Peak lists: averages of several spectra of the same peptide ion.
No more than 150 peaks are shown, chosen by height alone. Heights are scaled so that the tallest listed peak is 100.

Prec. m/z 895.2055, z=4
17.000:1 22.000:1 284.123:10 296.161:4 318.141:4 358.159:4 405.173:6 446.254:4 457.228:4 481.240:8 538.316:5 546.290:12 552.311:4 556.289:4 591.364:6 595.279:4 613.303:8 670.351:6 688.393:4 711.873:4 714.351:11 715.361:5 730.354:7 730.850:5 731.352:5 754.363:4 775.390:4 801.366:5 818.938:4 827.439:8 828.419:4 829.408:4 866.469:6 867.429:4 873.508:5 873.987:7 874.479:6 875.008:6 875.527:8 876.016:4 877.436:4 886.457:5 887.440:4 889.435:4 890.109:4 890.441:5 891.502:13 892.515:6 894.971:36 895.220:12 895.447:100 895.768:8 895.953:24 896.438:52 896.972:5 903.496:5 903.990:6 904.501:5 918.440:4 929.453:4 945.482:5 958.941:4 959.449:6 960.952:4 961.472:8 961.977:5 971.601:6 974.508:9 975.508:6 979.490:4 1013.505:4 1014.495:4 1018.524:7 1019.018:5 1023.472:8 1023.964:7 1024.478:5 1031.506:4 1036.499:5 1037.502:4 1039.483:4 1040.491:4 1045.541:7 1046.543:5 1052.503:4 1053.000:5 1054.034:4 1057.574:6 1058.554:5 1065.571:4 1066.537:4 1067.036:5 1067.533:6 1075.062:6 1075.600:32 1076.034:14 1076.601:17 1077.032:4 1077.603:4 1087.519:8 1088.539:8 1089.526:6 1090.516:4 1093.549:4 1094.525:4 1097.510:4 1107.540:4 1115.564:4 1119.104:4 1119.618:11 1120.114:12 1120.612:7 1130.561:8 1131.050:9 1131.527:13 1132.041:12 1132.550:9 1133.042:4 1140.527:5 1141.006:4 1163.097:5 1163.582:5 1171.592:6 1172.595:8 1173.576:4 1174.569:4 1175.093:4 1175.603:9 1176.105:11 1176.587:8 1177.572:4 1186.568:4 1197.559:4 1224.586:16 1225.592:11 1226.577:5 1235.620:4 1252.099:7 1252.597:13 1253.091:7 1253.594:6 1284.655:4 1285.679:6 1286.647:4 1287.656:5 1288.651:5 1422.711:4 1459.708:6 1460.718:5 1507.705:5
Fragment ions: 546.290: y4 | 945.482: y8 | 1174.569: y10 | 960.952: y18^2 | 1089.526: y21^2 | 1252.099: y24^2 | 591.364: b6 | 891.502: b10 | 446.254: b10^2 | 1075.600: b12 | 538.316: b12^2 | 873.508: b10-18 | 892.515: b10+i | 1076.601: b12+i | 1077.603: b12+2i | 1252.597: y24^2+i | 1253.091: y24^2+2i | 1253.594: y24^2+3i
Peptide: HGVALIVSGGIAPDLTGVGMEGGAMLNDASQIPHHR
How sure: fairly high, 90%
Mods: none
Formula: C153H249N47O48S2
Theoretical neutral mass: 3576.7930 Da
Explained intensity: 14%
Bonds covered: 8 of 35
From protein: 2,4-dienoyl-CoA reductase [(2E)-enoyl-CoA-producing] (fadH, P42593)

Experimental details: The sample material stems from Escherichia coli. These are HCD spectra.